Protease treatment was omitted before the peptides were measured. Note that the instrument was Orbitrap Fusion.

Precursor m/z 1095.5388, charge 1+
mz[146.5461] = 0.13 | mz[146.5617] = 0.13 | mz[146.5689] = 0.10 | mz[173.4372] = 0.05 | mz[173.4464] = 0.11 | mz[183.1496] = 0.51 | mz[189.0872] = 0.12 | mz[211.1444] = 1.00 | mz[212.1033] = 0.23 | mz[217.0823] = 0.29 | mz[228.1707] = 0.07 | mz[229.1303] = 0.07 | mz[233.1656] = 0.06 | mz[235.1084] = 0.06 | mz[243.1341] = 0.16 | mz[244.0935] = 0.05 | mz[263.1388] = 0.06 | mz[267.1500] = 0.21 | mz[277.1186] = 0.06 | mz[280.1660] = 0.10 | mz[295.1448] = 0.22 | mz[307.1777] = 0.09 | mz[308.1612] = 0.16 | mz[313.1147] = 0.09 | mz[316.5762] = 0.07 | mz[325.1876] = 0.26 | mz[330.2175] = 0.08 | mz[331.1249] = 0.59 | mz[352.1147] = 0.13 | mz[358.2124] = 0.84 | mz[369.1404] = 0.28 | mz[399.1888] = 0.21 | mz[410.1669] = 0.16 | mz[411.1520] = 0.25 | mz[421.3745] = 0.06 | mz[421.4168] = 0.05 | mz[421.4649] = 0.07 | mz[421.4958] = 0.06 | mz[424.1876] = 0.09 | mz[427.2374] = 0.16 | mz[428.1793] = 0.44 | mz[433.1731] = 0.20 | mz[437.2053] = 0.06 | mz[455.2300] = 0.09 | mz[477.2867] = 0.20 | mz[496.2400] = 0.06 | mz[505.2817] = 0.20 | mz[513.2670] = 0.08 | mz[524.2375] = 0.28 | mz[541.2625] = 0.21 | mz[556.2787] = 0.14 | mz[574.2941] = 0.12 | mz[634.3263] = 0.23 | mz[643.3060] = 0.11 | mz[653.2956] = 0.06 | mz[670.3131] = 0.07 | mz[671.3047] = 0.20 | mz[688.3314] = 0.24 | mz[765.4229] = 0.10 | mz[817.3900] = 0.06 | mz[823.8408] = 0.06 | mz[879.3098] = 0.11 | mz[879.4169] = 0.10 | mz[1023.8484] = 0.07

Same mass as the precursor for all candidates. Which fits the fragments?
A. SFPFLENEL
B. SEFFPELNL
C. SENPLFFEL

Answer: C
The number of matched b and y ions is 1 for A, 1 for B and 6 for C.

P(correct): 99%
Peak assignments: [(189.0872, "a2"), (217.0823, "b2"), (243.1341, "y2-H2O"), (325.1876, "int NPL"), (331.1249, "b3"), (358.2124, "int PLF"), (410.1669, "b4-H2O"), (411.1520, "b4-NH3"), (424.1876, "int FFE"), (428.1793, "b4"), (505.2817, "int PLFF"), (513.2670, "a5"), (524.2375, "b5-NH3"), (541.2625, "b5"), (634.3263, "int PLFFE"), (671.3047, "b6-NH3"), (688.3314, "b6"), (765.4229, "y6"), (817.3900, "b7-H2O")]